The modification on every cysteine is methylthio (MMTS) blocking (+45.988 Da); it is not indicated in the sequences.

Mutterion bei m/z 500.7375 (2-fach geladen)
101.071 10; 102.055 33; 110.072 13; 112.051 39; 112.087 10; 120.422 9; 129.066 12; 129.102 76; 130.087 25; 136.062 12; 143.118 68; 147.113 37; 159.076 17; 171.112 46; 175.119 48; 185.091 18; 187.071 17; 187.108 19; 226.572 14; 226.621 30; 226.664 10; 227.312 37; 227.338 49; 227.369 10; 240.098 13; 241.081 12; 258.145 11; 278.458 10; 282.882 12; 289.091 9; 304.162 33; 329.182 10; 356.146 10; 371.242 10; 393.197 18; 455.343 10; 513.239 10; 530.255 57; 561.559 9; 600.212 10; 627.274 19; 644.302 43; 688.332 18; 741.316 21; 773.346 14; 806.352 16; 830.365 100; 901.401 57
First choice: VAGENPEER (99%)
Elemental formula: C40H65N13O17; Share of listed intensity explained: 50%; Backbone bonds with an ion: 7 of 8; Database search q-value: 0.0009; Measured neutral mass: 999.460 Da; Order taken from the database: P6-E7
Matched peaks:
101.071 10 = int(AG-CO); 102.055 33 = E immonium; 110.072 13 = unknown; 112.051 39 = unknown; 112.087 10 = R-NH3 immonium; 120.422 9 = unknown; 129.066 12 = int(AG); 129.102 76 = unknown; 130.087 25 = unknown; 136.062 12 = unknown; 143.118 68 = a(2); 147.113 37 = unknown; 159.076 17 = int(GE-CO); 171.112 46 = b(2); 175.119 48 = y(1); 185.091 18 = unknown; 187.071 17 = int(GE); 187.108 19 = unknown; 226.572 14 = unknown; 226.621 30 = unknown; 226.664 10 = unknown; 227.312 37 = unknown; 227.338 49 = unknown; 227.369 10 = unknown; 240.098 13 = unknown; 241.081 12 = unknown; 258.145 11 = unknown; 278.458 10 = unknown; 282.882 12 = unknown; 289.091 9 = unknown; 304.162 33 = y(2); 329.182 10 = unknown; 356.146 10 = int(PEE); 371.242 10 = unknown; 393.197 18 = unknown; 455.343 10 = unknown; 513.239 10 = unknown; 530.255 57 = y(4); 561.559 9 = unknown; 600.212 10 = unknown; 627.274 19 = y(5)-NH3; 644.302 43 = y(5); 688.332 18 = unknown; 741.316 21 = unknown; 773.346 14 = y(6); 806.352 16 = unknown; 830.365 100 = y(7); 901.401 57 = y(8)

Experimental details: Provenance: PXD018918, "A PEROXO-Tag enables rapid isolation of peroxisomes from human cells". Sample species: Homo sapiens. The sample: strain: HEK293T; material: whole-cell lysate; extract: none (whole-cell digest); pool: Control-PEROXO and HA-PEROXO cells combined, high pH fractionated. The proteins had been digested by trypsin. Recorded on Q Exactive HF-X.